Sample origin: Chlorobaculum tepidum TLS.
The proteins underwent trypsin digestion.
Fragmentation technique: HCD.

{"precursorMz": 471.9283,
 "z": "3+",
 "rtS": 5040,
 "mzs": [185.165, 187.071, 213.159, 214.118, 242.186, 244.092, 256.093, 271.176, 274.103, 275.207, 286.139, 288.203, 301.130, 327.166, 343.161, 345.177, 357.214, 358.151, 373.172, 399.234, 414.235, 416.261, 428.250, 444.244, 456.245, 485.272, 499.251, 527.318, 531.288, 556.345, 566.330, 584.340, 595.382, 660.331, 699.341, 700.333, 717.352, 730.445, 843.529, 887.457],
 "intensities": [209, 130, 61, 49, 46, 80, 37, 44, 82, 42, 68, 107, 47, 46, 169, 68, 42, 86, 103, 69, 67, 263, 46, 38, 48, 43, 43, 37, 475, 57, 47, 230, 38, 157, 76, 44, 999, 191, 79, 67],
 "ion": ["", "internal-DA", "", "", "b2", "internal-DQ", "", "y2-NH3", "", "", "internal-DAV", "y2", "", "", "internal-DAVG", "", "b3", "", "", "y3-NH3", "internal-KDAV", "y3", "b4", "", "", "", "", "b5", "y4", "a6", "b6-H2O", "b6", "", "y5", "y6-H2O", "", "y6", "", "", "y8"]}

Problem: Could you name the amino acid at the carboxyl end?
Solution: Arginine, R.

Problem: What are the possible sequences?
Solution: LKDAVGIGEDQLR 99%

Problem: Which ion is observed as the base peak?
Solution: The signal at m/z 717.352 corresponds to y6, namely the last 6 residues (GEDQLR), charge 1+.

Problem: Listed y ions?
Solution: y2, y3, y4, y5, y6 and y8.

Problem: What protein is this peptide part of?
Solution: fructose-bisphosphate aldolase (fbaA, Q8KDJ7), residues 245 to 257.